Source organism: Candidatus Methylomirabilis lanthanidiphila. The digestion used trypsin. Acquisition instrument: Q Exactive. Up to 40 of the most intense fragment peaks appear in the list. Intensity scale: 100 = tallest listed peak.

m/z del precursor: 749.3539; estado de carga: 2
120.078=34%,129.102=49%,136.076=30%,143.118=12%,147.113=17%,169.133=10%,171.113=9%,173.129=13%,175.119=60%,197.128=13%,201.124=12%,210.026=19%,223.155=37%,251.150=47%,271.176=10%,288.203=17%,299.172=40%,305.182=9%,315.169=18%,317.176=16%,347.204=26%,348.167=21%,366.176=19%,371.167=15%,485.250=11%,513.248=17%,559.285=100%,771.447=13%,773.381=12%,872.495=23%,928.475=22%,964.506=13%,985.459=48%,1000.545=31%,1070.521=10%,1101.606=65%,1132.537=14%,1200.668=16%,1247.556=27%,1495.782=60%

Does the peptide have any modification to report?
No, none.

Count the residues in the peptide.
13 amino acid residues.

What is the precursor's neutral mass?
1496.693 Da, i.e. (m/z − 1.00728) × 2.

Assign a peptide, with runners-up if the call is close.
* HLDFPDVDPDATR	high

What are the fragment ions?
175.119 = y1 +R, 347.204 = y3 +AT, 559.285 = y5 +PD, 773.381 = y7 +VD, 985.459 = y9 +PD, 1132.537 = y10 +F, 1247.556 = y11 +D, 251.150 = b2 +HL, 366.176 = b3 +D, 513.248 = b4 +F, 348.167 = b3-H2O, 223.155 = a2, 485.250 = a4

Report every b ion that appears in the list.
b2, b3 and b4.

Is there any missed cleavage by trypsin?
No, none.

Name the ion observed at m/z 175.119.
The annotation at m/z 175.119 is y1, which stands for the last residue (R), charge 1+.

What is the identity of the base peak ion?
It is y5 at m/z 559.285: the last 5 residues (PDATR), charge 1+.